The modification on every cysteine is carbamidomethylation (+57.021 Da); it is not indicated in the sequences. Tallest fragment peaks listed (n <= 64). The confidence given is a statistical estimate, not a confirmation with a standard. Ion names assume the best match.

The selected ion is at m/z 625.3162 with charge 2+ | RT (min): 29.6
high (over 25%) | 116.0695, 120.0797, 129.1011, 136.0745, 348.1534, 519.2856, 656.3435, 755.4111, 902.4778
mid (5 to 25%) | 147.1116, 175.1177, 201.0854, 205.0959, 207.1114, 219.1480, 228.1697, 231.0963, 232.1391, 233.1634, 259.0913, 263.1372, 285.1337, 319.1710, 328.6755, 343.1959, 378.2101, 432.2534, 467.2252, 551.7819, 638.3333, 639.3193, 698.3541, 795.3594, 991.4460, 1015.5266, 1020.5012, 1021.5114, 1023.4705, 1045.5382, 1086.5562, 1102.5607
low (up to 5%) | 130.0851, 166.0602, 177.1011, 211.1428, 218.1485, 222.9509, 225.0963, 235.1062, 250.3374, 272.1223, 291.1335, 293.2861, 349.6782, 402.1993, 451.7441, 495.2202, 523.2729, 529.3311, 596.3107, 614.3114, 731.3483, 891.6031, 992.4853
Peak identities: y1 +R = 175.1177, y2 +G = 232.1391, y3 +S = 319.1710, y4 +L = 432.2534, y5 +S = 519.2856, y6 +H = 656.3435, y6++ = 328.6755, y7 +V = 755.4111, y7++ = 378.2101, y8 +F = 902.4778, y8++ = 451.7441, y9 +E(me) = 1045.5382, y9++ = 523.2729, y10 +G = 1102.5607, y10++ = 551.7819, b2 +FG = 205.0959, b3 +E(me) = 348.1534, b4 +F = 495.2202, b6 +VH = 731.3483, y6-H2O = 638.3333, y6-NH3 = 639.3193, a2 = 177.1011, a4 = 467.2252, GE(me) internal = 201.0854, HS internal = 225.0963, E(me)F-CO internal = 263.1372, E(me)F internal = 291.1335, F immonium = 120.0797
Proposed peptide: FGE(me)FVHSLSGR [90%]
Modifications: methylation on E3 | Bond coverage: 10 of 10 | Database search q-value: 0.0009 | Protein: Leucine dehydrogenase (Fjoh_2201, A5FHT8) | Location: 138-148 | Organism: Flavobacterium johnsoniae | Measured neutral mass: 1248.618 Da | Order taken from the database: none

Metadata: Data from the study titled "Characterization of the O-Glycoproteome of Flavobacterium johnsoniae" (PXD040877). Species sampled: Flavobacterium johnsoniae UW101. Recorded for this sample: strain: UW101; material: soluble fraction; extract: SDS-PAGE gel bands, trypsin digest. Enzymatic digestion was performed using trypsin. Instrument for these spectra: Orbitrap Fusion Lumos.